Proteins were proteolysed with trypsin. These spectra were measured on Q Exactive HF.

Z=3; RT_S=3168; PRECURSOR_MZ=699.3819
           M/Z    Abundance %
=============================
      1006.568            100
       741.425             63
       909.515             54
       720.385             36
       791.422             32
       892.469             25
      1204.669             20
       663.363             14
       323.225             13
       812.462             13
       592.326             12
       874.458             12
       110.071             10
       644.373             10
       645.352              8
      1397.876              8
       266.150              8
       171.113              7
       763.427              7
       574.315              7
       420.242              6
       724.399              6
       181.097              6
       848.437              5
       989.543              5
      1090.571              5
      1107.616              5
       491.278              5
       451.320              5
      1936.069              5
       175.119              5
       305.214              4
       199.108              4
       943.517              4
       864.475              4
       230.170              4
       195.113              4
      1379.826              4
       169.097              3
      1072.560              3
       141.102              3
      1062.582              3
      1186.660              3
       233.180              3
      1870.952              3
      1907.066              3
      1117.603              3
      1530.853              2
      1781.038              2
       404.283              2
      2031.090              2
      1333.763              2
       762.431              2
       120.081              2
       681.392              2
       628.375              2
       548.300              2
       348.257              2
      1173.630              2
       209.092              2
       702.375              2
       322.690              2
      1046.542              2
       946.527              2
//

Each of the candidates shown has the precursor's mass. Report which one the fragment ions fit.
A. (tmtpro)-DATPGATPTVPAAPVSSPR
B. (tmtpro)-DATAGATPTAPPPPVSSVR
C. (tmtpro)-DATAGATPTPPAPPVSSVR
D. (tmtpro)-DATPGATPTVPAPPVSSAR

C, peptide (tmtpro)-DATAGATPTPPAPPVSSVR. b and y ions matched: 4 for A, 15 for B, 17 for C and 4 for D.

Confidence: firm
Marked peaks: y1+ 175.119, y6+ 644.373, y6++ 322.690, y7+ 741.425, y8+ 812.462, y9+ 909.515, y10+ 1006.568, y11+ 1107.616, y12+ 1204.669, b1+ 420.242, b2+ 491.278, b3+ 592.326, b4+ 663.363, b5+ 720.385, b6+ 791.422, b7+ 892.469, b9+ 1090.571, y7-NH3+ 724.399, y10-NH3+ 989.543, y12-H2O+ 1186.660, b3-H2O+ 574.315, b4-H2O+ 645.352, b5-H2O+ 702.375, b7-H2O+ 874.458, b9-H2O+ 1072.560, a6+ 763.427, a7+ 864.475, a9+ 1062.582, PA-CO internal 141.102, PA internal 169.097, TP-CO internal 171.113, TP-H2O internal 181.097, PP internal 195.113, TP internal 199.108, PPA internal 266.150, whole tag 305.214